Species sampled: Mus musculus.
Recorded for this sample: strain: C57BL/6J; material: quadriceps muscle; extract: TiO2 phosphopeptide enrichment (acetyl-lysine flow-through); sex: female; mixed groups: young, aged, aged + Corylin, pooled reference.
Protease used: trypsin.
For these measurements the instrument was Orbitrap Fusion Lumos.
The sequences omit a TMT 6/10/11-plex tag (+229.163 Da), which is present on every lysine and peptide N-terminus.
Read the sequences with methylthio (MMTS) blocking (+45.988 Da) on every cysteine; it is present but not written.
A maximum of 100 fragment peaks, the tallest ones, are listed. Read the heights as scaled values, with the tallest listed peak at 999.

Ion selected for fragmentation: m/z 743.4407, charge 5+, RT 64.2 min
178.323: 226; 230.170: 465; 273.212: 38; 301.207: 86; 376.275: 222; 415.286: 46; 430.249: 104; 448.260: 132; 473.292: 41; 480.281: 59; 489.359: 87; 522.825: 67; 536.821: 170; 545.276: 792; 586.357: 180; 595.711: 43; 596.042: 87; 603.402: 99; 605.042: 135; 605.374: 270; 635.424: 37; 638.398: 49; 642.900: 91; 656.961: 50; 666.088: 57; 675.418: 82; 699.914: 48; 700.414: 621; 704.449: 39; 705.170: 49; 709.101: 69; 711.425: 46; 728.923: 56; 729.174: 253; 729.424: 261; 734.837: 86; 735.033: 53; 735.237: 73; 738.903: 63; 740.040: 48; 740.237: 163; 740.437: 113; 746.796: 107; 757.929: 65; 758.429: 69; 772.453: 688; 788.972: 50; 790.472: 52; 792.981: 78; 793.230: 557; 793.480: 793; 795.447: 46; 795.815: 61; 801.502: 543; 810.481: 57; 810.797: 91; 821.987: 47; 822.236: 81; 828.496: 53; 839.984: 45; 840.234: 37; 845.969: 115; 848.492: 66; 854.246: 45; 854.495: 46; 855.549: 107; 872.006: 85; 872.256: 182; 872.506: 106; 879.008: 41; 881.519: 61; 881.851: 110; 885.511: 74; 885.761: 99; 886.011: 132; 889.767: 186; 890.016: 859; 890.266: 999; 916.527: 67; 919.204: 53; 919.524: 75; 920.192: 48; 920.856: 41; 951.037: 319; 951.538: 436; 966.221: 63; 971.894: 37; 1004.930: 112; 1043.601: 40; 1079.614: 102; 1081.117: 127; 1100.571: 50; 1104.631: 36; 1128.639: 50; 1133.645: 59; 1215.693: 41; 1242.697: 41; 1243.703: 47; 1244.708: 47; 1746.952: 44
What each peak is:
230.170,intact tag
273.212,a(1)
301.207,b(1)
376.275,y(1)
430.249,b(2)
480.281,b(5)^2+
489.359,y(2)
536.821,b(6)^2+
545.276,b(3)
586.357,b(7)^2+
603.402,y(3)
605.042,b(11)^3+
605.374,b(11)^3+ M+1
642.900,b(8)^2+
699.914,b(9)^2+
704.449,y(4)
738.903,y(10)^2+
740.040,precursor-NH3^5+
740.237,precursor-NH3^5+ M+1
740.437,precursor-NH3^5+ M+2
772.453,y(16)^3+
795.447,y(11)^2+
801.502,y(5)
845.969,y(12)^2+
916.527,y(6)
951.037,y(14)^2+
951.538,y(14)^2+ M+1
Hits: {"AEN(+0.98)GKLVINGKPITIFQERDPTNIK": 0.98}
Calculated mass: 3712.1699 Da | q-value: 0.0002 | Precursor neutral mass: 3712.167 Da | Stretches of unproven order: G4-K5, G10-K11, P12-I13, F16-R19